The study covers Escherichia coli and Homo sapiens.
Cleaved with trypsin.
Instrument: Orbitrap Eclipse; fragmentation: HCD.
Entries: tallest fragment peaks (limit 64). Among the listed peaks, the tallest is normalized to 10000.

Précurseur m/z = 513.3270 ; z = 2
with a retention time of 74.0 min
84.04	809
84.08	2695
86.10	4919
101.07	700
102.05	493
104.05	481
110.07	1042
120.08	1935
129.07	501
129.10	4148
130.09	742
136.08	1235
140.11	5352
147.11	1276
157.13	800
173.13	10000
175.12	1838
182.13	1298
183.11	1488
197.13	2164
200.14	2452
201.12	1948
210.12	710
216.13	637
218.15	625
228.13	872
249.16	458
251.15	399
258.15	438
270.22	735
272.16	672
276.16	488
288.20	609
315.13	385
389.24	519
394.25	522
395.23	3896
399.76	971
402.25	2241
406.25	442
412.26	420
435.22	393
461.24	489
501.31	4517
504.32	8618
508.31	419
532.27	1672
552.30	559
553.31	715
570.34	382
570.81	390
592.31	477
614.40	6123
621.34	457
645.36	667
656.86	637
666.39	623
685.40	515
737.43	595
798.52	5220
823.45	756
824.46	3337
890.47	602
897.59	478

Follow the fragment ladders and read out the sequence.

Precursor m/z 513.3270 at 2+ works out to 1024.639 Da neutral mass.

From a start of water plus a proton (19.018), the y ions read from the C-terminal end:
y1 175.12: +156.10 = R
y2 288.20: +113.08 = L/I
y3 402.25: +114.05 = N
y4 501.31: +99.06 = V
y5 614.40: +113.09 = L/I
y? 798.52: +184.12 = a gap that fits A + L/I (order open)
y? 897.59: +99.07 = V
From the final y ion to the whole peptide (MH+): 128.06 = Q

Start at 1.007 (a proton) and follow the b series from the N-terminus:
b2 228.13: +227.12 = a gap that fits A + R, or L/I + N, or Q + V (order open)
b? 412.26: +184.13 = a gap that fits A + L/I (order open)

The steps fix QV[184.13 Da]LVNLR, where a mass stands for residues that they leave open. Any L could be I.

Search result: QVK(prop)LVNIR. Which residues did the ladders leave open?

184.13: K(prop), 184.121 by calculation
Calculated mass 1024.639 Da; observed 1024.639 Da.

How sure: 0.90
Fragment matches: 84.04 imm(Q-NH3), 86.10 imm(L/I), 101.07 a1+, 175.12 y1+, 200.14 a2+, 210.12 b2-H2O+, 228.13 b2+, 288.20 y2+, 394.25 b3-H2O+, 395.23 b3-NH3+, 399.76 y6++, 402.25 y3+, 412.26 b3+, 501.31 y4+, 504.32 parent-H2O++, 508.31 b4-NH3+, 614.40 y5+, 798.52 y6+, 897.59 y7+